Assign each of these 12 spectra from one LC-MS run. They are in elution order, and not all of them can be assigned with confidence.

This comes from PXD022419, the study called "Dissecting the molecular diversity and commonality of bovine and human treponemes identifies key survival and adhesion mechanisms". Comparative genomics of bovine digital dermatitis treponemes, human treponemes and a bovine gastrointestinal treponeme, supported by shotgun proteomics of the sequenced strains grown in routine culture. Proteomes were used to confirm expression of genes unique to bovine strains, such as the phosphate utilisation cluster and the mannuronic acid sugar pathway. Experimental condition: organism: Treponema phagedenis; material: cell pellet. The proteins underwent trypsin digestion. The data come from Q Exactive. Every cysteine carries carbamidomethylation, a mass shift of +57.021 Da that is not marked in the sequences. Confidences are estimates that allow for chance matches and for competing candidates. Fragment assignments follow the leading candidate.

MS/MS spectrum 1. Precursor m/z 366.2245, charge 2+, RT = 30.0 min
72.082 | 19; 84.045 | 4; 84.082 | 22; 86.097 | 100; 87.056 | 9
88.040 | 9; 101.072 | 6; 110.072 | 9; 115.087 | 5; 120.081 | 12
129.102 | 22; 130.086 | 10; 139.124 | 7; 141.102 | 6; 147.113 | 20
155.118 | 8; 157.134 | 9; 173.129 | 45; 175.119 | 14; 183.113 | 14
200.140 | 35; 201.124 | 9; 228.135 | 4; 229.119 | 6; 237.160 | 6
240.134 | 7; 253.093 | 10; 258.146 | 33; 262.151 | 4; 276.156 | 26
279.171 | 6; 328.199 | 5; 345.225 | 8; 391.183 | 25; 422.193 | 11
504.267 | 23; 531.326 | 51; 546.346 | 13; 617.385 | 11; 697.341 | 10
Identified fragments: no assignments
Best match: unidentified

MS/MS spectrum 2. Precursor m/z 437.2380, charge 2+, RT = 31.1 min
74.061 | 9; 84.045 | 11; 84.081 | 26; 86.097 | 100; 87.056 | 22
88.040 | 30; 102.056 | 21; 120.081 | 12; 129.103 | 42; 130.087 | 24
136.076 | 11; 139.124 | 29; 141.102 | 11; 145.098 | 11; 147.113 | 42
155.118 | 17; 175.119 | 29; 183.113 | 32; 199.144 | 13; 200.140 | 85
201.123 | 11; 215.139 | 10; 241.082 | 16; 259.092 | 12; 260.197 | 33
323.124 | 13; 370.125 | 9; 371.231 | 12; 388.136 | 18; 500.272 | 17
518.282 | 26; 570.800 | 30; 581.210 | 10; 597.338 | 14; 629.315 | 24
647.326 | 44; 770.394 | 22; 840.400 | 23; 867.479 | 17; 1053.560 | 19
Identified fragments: imm E-H2O = 84.05; imm K-NH3 = 84.08; imm L/I = 86.10; a(1) = 87.06; imm E = 102.06; y(1)-H2O = 129.10; y(1)-NH3 = 130.09; y(1) = 147.11; y(2) = 260.20; y(3)-H2O = 371.23; y(4)-H2O = 500.27; y(4) = 518.28
Best match: NQIEEIK (40%); NIDAEALK (25%)
The fragments do not clearly separate these candidates.

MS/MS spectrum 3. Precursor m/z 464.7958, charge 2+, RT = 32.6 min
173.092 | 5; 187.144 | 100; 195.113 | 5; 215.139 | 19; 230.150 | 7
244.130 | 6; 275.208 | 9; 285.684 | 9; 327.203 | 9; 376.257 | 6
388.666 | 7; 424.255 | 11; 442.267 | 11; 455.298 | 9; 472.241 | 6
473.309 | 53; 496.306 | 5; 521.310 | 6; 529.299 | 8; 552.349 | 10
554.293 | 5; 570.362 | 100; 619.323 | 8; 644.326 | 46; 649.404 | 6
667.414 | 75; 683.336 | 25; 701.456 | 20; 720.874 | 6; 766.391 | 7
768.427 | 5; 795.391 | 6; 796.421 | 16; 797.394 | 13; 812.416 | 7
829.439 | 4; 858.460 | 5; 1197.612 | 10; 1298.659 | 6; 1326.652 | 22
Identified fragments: b(4)-H2O = 424.26; b(4) = 442.27; y(6) = 701.46
Best match: VQTIVLQK (50%)

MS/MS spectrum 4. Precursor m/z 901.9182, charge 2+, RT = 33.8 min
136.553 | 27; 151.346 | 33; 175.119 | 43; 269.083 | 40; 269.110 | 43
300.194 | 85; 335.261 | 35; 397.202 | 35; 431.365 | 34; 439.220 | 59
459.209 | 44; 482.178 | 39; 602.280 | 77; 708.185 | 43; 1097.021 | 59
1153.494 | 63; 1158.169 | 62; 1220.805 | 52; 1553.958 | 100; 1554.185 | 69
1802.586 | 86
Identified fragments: no assignments
Best match: none found

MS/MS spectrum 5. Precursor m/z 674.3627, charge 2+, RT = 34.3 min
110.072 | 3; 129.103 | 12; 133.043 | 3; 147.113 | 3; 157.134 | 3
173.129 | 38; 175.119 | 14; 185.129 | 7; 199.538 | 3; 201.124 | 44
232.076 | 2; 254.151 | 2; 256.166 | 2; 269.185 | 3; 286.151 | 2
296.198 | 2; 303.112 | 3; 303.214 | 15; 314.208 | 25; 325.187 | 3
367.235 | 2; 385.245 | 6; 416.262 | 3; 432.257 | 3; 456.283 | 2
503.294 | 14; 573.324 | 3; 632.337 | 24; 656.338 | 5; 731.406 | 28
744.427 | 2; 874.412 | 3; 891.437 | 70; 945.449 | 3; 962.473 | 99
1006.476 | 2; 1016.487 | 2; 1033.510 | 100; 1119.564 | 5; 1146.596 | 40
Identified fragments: no assignments
Best match: no peptide assigned
Seems to contain ions of: SLLAACVEAEKR/2 at m/z 673.86, with y(1) = 175.12; b(2) = 201.12; y(2) = 303.21; b(3) = 314.21; b(4) = 385.25; y(3) = 432.26; b(5) = 456.28; y(4) = 503.29; y(5) = 632.34; y(6) = 731.41; y(7) = 891.44; y(8) = 962.47; y(9) = 1033.51; y(10) = 1146.60

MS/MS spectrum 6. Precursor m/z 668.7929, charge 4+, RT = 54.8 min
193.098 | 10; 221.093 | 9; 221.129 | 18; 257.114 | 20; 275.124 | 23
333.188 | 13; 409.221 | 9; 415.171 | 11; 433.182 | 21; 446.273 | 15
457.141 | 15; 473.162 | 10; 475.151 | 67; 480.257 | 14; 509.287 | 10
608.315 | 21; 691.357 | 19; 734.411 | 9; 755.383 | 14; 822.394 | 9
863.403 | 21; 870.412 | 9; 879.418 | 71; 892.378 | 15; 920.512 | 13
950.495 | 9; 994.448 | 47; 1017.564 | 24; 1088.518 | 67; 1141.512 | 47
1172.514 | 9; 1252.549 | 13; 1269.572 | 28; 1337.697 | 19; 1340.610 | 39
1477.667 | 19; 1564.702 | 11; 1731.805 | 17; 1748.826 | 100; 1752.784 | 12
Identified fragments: no assignments
Best match: no peptide assigned

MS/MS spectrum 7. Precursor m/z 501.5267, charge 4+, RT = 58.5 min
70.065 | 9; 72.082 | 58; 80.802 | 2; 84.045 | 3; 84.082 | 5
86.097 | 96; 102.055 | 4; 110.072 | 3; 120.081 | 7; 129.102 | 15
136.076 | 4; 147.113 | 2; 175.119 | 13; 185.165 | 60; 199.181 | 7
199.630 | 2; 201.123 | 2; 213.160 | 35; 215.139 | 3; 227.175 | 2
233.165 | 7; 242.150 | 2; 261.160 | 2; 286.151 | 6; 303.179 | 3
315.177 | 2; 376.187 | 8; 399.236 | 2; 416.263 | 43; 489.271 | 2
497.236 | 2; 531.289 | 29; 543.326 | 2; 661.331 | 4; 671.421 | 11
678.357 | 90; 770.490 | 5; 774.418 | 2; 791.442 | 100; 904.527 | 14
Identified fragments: no assignments
Best match: unassigned
Seems to contain ions of: VLIFDLQR/2 at m/z 502.30, with y(1) = 175.12; b(2) = 213.16; y(2) = 303.18; y(3) = 416.26; y(4) = 531.29; y(5) = 678.36; y(6) = 791.44; y(7) = 904.53

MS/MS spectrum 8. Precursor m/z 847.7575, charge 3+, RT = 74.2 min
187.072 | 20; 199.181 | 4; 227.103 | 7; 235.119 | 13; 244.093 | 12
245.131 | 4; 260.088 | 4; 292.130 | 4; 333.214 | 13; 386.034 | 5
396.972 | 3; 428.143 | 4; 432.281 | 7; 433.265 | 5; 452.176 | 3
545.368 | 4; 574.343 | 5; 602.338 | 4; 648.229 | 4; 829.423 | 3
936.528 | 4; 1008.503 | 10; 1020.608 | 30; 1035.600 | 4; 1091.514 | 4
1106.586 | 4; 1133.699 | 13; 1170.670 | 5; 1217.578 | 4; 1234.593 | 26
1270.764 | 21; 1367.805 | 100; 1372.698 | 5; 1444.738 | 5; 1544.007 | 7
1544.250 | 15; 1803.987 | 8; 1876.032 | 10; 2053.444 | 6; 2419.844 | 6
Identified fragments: no assignments
Best match: none found
Seems to contain ions of: GEGSDGYAGMFTPHIGFSALLVSVK/3 at m/z 847.42, with b(2) = 187.07; b(3) = 244.09; y(3) = 333.21; y(4) = 432.28; y(5) = 545.37; y(10) = 1020.61; y(11) = 1133.70; y(13) = 1367.81; y(17) = 1803.99

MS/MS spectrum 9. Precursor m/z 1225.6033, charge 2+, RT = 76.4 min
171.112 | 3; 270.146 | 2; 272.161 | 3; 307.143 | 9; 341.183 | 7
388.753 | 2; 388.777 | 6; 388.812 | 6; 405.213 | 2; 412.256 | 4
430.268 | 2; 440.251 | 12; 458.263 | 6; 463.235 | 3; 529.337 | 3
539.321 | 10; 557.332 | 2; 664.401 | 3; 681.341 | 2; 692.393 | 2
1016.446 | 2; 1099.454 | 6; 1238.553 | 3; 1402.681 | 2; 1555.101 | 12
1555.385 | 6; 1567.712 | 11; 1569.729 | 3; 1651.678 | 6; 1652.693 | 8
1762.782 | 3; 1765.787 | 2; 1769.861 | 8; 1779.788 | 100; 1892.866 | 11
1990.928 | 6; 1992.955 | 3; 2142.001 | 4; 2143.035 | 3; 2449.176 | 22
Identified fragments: no assignments
Best match: none found

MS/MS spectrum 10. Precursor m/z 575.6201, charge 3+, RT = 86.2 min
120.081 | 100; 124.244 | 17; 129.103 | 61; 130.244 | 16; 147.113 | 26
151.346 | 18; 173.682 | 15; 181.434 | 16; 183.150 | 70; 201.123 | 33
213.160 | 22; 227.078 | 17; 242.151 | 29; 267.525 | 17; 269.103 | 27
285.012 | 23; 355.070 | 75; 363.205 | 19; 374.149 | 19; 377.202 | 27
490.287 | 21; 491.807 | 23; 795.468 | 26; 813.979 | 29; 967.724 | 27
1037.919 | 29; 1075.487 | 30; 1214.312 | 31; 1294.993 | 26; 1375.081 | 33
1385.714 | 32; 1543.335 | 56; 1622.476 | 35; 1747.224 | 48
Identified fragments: no assignments
Best match: unknown

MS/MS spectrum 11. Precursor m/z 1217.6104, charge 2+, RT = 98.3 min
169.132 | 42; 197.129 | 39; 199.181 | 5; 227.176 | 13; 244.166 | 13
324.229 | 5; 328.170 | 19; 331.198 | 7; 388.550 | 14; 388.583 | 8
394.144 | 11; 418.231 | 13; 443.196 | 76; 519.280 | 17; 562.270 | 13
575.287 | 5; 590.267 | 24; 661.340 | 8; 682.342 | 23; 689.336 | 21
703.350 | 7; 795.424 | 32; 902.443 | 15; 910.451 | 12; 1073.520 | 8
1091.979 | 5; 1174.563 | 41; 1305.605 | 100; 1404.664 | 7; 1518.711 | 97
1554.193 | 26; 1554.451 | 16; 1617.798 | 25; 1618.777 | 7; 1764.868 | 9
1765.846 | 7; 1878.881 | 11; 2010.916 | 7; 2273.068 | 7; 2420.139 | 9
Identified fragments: no assignments
Best match: unidentified

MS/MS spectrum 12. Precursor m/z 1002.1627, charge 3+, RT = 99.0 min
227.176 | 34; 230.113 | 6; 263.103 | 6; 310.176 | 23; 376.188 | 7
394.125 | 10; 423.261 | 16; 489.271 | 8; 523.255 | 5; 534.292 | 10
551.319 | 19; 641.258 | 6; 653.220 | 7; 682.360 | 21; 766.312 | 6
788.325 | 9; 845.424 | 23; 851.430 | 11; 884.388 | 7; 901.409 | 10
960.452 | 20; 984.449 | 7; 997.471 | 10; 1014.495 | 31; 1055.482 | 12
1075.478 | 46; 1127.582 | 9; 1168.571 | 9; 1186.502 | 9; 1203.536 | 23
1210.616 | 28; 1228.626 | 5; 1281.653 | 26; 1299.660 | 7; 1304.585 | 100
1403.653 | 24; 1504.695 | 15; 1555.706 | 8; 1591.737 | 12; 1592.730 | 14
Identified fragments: no assignments
Best match: none found